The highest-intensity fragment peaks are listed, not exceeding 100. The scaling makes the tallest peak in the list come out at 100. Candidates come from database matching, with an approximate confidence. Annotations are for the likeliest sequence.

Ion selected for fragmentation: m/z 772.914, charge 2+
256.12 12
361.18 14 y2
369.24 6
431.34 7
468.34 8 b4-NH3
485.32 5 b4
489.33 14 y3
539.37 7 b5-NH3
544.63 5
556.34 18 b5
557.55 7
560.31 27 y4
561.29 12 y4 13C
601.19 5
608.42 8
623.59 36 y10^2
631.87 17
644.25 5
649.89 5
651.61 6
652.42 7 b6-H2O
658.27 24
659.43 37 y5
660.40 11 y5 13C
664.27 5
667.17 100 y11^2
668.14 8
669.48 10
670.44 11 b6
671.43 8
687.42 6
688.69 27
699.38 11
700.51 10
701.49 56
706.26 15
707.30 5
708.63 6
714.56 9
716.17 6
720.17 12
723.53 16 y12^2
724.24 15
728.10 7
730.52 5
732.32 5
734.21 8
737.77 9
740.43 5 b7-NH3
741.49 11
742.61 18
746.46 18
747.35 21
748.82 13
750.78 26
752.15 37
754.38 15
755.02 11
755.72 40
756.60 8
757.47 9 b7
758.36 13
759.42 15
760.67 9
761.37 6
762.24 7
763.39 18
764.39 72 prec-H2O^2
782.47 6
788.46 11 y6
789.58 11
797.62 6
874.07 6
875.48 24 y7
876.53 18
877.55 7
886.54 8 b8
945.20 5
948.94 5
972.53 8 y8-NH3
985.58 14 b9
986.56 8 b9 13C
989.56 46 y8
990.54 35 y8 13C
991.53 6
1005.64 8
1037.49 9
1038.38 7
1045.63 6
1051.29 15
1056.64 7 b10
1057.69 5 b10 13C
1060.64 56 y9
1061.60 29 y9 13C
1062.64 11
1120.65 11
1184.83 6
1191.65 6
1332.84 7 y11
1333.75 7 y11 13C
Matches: {"VLSK[+57.0215]ANSEVAQWR": 0.90}
Modifications: carbamidomethylation on K4
Calculated monoisotopic mass: 1543.8107 Da
Backbone bonds with an ion: 11 of 12
Neutral mass: 1543.813 Da

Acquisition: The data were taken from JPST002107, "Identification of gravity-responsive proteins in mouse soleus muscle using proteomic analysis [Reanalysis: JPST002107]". The sample was taken from Mus musculus. Protease used: trypsin. The fragmentation method was CID, and the measurements were made on LTQ Orbitrap Elite. Fragments were measured at unit resolution, so match them within 0.5 m/z.